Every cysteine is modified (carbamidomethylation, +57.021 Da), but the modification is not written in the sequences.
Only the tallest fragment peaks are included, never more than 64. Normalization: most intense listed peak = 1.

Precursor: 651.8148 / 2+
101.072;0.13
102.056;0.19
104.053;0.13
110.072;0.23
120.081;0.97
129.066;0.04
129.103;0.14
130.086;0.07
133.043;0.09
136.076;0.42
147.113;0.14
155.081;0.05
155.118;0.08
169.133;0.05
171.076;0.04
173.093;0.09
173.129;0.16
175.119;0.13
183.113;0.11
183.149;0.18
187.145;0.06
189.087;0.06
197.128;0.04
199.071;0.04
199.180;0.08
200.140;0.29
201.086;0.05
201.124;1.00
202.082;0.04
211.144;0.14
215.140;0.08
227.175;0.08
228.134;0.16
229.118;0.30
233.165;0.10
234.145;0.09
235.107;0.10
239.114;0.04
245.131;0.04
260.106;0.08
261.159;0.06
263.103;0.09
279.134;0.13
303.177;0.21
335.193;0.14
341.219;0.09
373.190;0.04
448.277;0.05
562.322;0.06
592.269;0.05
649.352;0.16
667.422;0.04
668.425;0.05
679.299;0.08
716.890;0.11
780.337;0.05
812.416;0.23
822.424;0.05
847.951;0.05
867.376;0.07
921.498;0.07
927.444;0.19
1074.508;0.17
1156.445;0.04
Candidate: N[Deamidated]LFDYSNLTSK
Confidence: very high
Modifications: deamidation on N1; Formula: C58H87N13O21; Calculated monoisotopic mass: 1301.6139 Da; Mass error: +0.8 ppm; Matched intensity: 61%; Neutral mass: 1301.615 Da; Residues whose order the peaks leave open: N1-L2
Explained peaks: 147.113: y1 +K, 234.145: y2 +S, 335.193: y3 +T, 448.277: y4 +L, 562.322: y5 +N, 649.352: y6 +S, 812.416: y7 +Y, 927.444: y8 +D, 1074.508: y9 +F, 229.118: b2 +N[Deamidated]L, 129.103: y1-H2O, 130.086: y1-NH3, 201.124: a2, 171.076: internal TS-H2O, 187.145: internal LT-CO, 189.087: internal TS, 197.128: internal LT-H2O, 200.140: internal NL-CO, 202.082: internal SN, 215.140: internal LT, 228.134: internal NL, 233.165: internal LF-CO, 235.107: internal FD-CO, 261.159: internal LF, 263.103: internal FD, 120.081: F immonium, 136.076: Y immonium

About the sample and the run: Cleaved with trypsin. Fragmentation = HCD.